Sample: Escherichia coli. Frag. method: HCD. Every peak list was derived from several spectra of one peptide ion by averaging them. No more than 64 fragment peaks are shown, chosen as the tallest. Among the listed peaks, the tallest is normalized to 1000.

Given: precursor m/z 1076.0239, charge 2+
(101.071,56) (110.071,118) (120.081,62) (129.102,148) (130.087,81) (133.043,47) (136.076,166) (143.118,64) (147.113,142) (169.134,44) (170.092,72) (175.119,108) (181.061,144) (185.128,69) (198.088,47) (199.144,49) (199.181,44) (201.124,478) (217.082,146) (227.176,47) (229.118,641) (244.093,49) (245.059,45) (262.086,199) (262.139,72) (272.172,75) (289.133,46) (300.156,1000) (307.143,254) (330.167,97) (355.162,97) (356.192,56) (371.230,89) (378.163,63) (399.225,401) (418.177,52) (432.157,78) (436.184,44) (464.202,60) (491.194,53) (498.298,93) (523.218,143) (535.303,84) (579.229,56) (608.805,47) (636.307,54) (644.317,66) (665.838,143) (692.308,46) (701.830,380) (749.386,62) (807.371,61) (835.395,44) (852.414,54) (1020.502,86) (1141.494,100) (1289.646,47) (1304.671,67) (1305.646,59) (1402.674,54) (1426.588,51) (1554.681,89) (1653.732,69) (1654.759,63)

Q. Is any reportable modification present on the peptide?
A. Yes, the following: a potassium ion in place of a proton on E8 and carbamidomethylation on C19.

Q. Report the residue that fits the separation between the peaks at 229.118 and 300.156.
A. A gap of 71.038 fits alanine (A), residue mass 71.037.

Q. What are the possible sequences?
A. DIAVVVAENVPAADILSEC[+57.0215]K, carrying a potassium ion in place of a proton (+37.956 Da) at an undetermined site (confident, 99%)

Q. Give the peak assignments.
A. 147.113 is y(1) | 307.143 is y(2) | 436.184 is y(3) | 523.218 is y(4) | 636.307 is y(5) | 749.386 is y(6) | 1554.681 is y(14) | 1653.732 is y(15) | 229.118 is b(2) | 300.156 is b(3) | 399.225 is b(4) | 498.298 is b(5) | 835.395 is b(8) | 1402.674 is b(14) | 129.102 is y(1)-H2O | 130.087 is y(1)-NH3 | 289.133 is y(2)-H2O | 418.177 is y(3)-H2O | 201.124 is a(2) | 371.230 is a(4) | 185.128 is internal IA | 199.144 is internal VV | 199.181 is internal IL-CO | 217.082 is internal SE | 227.176 is internal IL | 330.167 is internal LSE | 355.162 is internal PAAD | 133.043 is immonium C(cam) | 1654.759 is y(15) isotope

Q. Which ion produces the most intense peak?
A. The peak at m/z 300.156 belongs to b(3), i.e. the first 3 residues (DIA), charge 1+.